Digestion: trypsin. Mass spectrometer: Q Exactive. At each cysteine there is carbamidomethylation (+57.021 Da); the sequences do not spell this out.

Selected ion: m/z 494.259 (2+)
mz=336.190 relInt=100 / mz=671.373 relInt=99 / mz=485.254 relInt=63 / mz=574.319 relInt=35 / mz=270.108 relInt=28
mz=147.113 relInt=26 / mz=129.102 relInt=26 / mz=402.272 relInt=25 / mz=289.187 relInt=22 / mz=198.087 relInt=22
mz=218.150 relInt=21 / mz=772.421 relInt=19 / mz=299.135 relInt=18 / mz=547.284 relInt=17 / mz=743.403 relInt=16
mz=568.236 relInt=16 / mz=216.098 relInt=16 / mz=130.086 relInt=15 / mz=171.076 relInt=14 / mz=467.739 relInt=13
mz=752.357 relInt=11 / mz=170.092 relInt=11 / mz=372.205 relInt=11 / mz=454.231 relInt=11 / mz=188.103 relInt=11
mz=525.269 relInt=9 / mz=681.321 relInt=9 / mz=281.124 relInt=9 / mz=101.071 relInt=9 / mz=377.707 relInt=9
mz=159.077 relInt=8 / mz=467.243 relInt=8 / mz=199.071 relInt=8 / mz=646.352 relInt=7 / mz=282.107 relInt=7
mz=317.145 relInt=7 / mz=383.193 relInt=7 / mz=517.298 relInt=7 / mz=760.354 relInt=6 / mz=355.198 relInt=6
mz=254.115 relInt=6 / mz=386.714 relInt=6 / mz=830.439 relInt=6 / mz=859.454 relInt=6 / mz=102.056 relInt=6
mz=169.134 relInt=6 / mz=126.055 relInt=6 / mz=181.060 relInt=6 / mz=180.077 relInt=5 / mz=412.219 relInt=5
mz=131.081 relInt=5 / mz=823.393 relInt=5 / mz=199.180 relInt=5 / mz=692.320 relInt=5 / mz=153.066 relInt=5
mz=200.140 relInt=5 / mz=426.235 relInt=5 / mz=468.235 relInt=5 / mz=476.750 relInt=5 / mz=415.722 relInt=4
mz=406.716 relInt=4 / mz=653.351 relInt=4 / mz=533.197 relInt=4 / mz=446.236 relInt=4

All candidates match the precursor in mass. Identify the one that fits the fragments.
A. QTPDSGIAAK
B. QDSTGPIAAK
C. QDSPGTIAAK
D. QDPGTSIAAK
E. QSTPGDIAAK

Option E, QSTPGDIAAK. Matched b and y ion counts: 5 for A, 5 for B, 5 for C, 5 for D and 13 for E.

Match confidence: almost certain
What each peak is:
a(1): 101.071
y(1)-H2O: 129.102
y(1)-NH3: 130.086
y(1): 147.113
a(2): 188.103
b(2)-H2O: 198.087
b(2)-NH3: 199.071
y(2)-H2O: 200.140
b(2): 216.098
y(2): 218.150
int(PGD): 270.108
y(3): 289.187
b(3)-H2O: 299.135
b(3): 317.145
y(7)²⁺: 336.190
y(8)-H2O²⁺: 377.707
int(PGDI): 383.193
y(8)²⁺: 386.714
y(4): 402.272
int(PGDIA): 454.231
prec-H2O²⁺: 485.254
y(5): 517.298
int(PGDIAA): 525.269
b(6)-H2O: 568.236
y(6): 574.319
y(7): 671.373
b(7)-H2O: 681.321
b(8)-H2O: 752.357
y(8): 772.421
b(9)-H2O: 823.393
y(9): 859.454